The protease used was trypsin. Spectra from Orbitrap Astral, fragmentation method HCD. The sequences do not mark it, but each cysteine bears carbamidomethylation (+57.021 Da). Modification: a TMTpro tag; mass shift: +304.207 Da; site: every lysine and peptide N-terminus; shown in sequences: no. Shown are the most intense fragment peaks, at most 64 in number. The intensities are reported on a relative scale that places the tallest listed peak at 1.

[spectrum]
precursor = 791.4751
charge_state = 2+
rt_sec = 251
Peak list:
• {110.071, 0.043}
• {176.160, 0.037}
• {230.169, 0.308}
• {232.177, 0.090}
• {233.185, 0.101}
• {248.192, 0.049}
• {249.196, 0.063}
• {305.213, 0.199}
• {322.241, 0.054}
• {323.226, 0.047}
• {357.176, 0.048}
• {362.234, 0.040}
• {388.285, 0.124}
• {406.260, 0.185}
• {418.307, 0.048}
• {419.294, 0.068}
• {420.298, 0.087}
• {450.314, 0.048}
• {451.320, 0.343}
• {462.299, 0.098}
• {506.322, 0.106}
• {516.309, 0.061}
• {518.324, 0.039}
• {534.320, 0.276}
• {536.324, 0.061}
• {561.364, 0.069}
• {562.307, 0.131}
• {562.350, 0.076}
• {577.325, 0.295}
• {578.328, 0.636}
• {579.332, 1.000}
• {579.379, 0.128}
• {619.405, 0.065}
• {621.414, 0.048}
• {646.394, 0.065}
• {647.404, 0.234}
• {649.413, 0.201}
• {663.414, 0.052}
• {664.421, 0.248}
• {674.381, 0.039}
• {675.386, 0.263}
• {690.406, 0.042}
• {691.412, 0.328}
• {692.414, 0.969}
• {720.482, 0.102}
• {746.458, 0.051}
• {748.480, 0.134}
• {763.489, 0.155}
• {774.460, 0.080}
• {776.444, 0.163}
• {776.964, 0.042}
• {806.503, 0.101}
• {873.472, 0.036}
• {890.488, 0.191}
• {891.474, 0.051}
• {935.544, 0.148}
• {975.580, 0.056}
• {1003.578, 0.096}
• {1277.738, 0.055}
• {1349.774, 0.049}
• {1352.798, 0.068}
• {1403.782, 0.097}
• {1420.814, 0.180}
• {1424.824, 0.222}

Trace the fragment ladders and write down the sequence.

The uncharged mass of the precursor at m/z 791.4751 (2+) is 1580.936 Da.

y series read C-terminus first; origin at water plus a proton (19.018):
y1 451.320: +432.302 = K(+304.21)
y2 579.379: +128.059 = Q
y4 806.503: +227.124 = a gap consistent with A + R, or L/I + N, or Q + V
y5 935.544: +129.041 = E
Mass difference, last y ion to MH+: 646.40 = a gap consistent with R + W, after taking off the terminal +304.21

b ladder, starting at 1.007 for a proton, read from the N-terminus:
b1 406.260: +405.253 = T with the terminal +304.21
b2 534.320: +128.060 = Q
b3 647.404: +113.084 = L/I
b4 776.444: +129.040 = E
b5 890.488: +114.044 = N
b6 1003.578: +113.090 = L/I
Step from the final b ion to the whole peptide (MH+ - H2O): 560.35 = a gap consistent with K(+304.21) + Q

The peptide matched here is TQLENIQK; its mass is calculated as 1580.938 Da. Telling L from I takes more than these masses.

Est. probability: 0.99
Assigned peaks: 305.213 [tag ion], 357.176 [internal LEN], 406.260 [b_1], 451.320 [y_1], 506.322 [a_2], 516.309 [b_2-H2O], 534.320 [b_2], 561.364 [y_2-H2O], 562.350 [y_2-NH3], 579.379 [y_2], 619.405 [a_3], 647.404 [b_3], 776.444 [b_4], 806.503 [y_4], 873.472 [b_5-NH3], 890.488 [b_5], 935.544 [y_5], 975.580 [a_6], 1003.578 [b_6]